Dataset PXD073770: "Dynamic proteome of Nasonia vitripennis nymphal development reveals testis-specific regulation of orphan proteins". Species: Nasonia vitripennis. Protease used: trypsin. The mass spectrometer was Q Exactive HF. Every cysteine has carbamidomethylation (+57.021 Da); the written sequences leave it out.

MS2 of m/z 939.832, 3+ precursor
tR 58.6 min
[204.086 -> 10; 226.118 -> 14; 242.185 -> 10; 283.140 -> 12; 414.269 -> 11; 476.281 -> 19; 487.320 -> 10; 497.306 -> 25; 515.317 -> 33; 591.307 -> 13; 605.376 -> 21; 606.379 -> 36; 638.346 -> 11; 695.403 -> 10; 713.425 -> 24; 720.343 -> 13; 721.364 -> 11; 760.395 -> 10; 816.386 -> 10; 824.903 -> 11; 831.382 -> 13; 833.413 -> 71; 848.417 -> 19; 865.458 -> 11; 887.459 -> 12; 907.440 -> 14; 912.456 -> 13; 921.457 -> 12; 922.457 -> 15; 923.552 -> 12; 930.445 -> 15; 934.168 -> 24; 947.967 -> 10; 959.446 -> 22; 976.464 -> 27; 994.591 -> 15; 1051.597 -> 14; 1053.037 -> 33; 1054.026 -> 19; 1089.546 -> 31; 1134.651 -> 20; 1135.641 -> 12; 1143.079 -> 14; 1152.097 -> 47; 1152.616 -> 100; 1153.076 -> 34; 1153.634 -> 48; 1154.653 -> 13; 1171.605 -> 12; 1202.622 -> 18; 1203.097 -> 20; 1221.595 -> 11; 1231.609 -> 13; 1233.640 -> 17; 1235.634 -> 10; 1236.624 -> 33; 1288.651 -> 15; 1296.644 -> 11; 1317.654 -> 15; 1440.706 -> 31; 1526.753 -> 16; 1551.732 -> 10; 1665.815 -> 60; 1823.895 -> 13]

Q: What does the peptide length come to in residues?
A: Length: 26 residues.

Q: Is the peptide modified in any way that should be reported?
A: No, nothing to report.

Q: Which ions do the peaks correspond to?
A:
- 476.281: y4
- 591.307: y5
- 720.343: y6
- 848.417: y7
- 976.464: y8
- 1089.546: y9
- 1236.624: y10
- 1440.706: y12
- 1665.815: y14
- 833.413: y14^2
- 1823.895: y16
- 912.456: y16^2
- 947.967: y17^2
- 1053.037: y19^2
- 1152.097: y21^2
- 1202.622: y22^2
- 1288.651: y24^2
- 242.185: b2
- 414.269: b4
- 515.317: b5
- 713.425: b7
- 923.552: b9
- 994.591: b10
- 1051.597: b11
- 1171.605: b22^2
- 1235.634: b23^2
- 831.382: y7-NH3
- 959.446: y8-NH3
- 1551.732: y13-NH3
- 824.903: y14-NH3^2
- 1143.079: y21-H2O^2
- 497.306: b5-H2O
- 695.403: b7-H2O
- 1134.651: b12-H2O
- 1135.641: b12-NH3
- 487.320: a5
- 934.168: parent-NH3^3
- 226.118: PQ internal
- 283.140: PQG internal

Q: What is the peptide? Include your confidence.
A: KLTATPTPIAGTPQGFFIQQEDKNSK (0.99)

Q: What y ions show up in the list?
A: y4, y5, y6, y7, y8, y9, y10, y12, y14, y16, y17, y19, y21, y22 and y24.

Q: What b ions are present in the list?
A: b2, b4, b5, b7, b9, b10, b11, b22 and b23.